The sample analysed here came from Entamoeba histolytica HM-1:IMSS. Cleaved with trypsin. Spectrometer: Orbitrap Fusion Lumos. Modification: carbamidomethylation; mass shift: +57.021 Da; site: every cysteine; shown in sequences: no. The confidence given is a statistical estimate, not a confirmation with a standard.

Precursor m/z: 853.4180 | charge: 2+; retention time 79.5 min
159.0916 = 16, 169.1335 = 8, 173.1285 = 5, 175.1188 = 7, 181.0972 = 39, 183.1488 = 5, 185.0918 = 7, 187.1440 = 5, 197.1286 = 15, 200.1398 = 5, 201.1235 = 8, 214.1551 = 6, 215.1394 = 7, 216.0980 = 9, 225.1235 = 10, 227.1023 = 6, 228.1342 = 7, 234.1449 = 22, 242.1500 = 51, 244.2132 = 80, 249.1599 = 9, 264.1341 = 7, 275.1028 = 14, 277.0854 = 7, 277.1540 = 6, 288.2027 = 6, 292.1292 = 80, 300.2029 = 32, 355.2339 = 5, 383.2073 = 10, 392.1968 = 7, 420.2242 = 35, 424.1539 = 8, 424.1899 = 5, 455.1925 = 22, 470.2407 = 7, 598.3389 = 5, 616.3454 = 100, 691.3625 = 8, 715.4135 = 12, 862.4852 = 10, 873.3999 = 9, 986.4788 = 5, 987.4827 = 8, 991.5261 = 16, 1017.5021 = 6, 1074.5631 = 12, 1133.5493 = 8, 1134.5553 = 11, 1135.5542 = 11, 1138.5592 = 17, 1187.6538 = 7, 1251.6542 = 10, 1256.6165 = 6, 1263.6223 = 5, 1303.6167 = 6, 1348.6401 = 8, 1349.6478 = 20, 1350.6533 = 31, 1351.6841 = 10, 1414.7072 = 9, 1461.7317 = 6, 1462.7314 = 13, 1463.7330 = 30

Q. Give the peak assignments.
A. y2+ = 234.1449; y3+ = 420.2242; y5+ = 616.3454; y6+ = 715.4135; y7+ = 862.4852; y8+ = 991.5261; y9+ = 1138.5592; y10+ = 1251.6542; y11+ = 1414.7072; b2+ = 292.1292; b3+ = 455.1925; y5-H2O+ = 598.3389; y9-CH4SO+ = 1074.5631; y10-CH4SO+ = 1187.6538; b2-NH3+ = 275.1028; a2+ = 264.1341; int PVW = 383.2073; int M(ox)EF = 424.1539; int YLM(ox) = 424.1899; int PVWS = 470.2407; immonium W = 159.0916

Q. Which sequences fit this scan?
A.
#1 YQYLM(ox)EFVPVWSK: very strong, 99%